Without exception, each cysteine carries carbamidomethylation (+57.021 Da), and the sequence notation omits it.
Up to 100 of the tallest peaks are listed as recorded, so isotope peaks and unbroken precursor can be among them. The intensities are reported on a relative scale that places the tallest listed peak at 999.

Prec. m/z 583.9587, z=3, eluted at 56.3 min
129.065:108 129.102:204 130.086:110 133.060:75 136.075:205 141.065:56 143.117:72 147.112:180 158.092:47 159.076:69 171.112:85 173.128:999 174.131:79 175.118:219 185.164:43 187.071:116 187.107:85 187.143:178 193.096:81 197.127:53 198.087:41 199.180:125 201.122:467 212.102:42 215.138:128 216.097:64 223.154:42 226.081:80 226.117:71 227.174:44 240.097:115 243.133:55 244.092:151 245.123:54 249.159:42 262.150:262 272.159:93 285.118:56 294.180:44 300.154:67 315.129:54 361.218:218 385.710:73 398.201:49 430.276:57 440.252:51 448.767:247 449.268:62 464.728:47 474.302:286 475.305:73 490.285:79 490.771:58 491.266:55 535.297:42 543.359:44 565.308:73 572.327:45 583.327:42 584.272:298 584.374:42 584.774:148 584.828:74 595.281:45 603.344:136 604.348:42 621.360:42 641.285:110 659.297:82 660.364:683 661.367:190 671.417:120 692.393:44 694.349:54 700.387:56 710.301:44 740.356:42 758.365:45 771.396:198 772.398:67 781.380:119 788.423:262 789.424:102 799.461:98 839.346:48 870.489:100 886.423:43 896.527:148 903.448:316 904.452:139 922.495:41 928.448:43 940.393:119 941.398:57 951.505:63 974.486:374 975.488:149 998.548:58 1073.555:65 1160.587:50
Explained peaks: 129.07 internal AG; 143.12 internal VA-CO; 158.09 y1-NH3; 159.08 internal AD-CO; 171.11 internal VA; 173.13 a2; 174.13 a2 13C; 175.12 y1; 187.07 internal AD; 187.11 internal SV; 198.09 internal AGS-H2O; 201.12 b2; 215.14 internal EL-CO; 216.10 internal AGS; 243.13 internal EL; 244.09 internal DQ; 245.12 y2-NH3; 262.15 y2; 272.16 b3; 300.15 internal GEL; 315.13 internal ADQ; 361.22 y3; 385.71 y7-H2O++; 398.20 b5-H2O; 474.30 y4; 475.31 y4 13C; 603.34 y5; 604.35 y5 13C; 659.30 b8-H2O; 660.36 y6; 661.37 y6 13C; 758.37 b9-H2O; 771.40 y7-NH3; 772.40 y7-NH3 13C; 788.42 y7; 789.42 y7 13C; 886.42 y8-NH3; 903.45 y8; 904.45 y8 13C; 974.49 y9; 975.49 y9 13C; 1073.56 y10; 1160.59 y11
Top hit: SLAGSSSSVADQGELVSR, 99%
Modifications: none; Monoisotopic mass: 1748.8541 Da; Share of listed intensity explained: 59%; Bonds covered: 13 of 17; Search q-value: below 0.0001; Protein: Eukaryotic translation elongation factor 1 delta b (guanine nucleotide exchange protein) (EEF1D, A0A671VTI6); Protein positions: 59-76; Order not fixed by the main ion series: S1-L2, G4-S7

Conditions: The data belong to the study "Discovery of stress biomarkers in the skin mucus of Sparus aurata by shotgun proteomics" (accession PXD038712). Source species: Sparus aurata. The sample: material: skin mucus; treatment: hypoxia. Digested with trypsin. Spectra were acquired on Q Exactive.